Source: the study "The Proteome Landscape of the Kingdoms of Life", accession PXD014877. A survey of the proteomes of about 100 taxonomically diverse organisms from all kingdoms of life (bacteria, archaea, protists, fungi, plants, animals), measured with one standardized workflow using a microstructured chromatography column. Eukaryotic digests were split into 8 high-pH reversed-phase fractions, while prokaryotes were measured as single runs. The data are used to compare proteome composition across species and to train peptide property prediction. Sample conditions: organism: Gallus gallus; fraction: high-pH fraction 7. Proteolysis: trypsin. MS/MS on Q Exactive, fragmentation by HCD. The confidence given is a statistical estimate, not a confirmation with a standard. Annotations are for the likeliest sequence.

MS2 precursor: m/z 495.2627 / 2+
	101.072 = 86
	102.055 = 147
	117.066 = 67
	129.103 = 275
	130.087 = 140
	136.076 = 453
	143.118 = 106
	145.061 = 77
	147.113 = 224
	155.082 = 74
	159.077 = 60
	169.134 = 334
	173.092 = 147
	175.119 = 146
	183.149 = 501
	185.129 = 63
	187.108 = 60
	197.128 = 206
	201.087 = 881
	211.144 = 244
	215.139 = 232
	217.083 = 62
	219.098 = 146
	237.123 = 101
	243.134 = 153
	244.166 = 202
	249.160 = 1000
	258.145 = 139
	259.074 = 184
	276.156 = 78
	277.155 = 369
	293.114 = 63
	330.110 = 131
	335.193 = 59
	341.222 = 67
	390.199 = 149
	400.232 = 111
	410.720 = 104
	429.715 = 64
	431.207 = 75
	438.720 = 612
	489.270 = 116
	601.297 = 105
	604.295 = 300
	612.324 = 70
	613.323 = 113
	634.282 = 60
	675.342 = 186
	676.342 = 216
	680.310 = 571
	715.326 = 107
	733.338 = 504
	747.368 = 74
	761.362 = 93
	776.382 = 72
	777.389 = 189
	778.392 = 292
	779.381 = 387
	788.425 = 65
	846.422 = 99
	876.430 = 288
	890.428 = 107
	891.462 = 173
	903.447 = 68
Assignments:
y1 +K 147.113
y3 +TS 335.193
y6 +SEE 680.310
y7 +V 779.381
y8 +P 876.430
y8^2+ 438.720
b2 +LP 211.144
y1-H2O 129.103
y1-NH3 130.087
y7-H2O 761.362
y8-H2O^2+ 429.715
a2 183.149
Imm-E 102.055
Putative peptide: LPVSEETSK
Reliability: 0.99
Mods: none | Formula: C42H72N10O17 | Theoretical neutral mass: 988.5077 Da | Precursor mass error: +3.2 ppm | Share of listed intensity explained: 29% | Bonds covered: 5 of 8 | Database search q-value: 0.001 | Taxon: Gallus gallus | Observed mass: 988.511 Da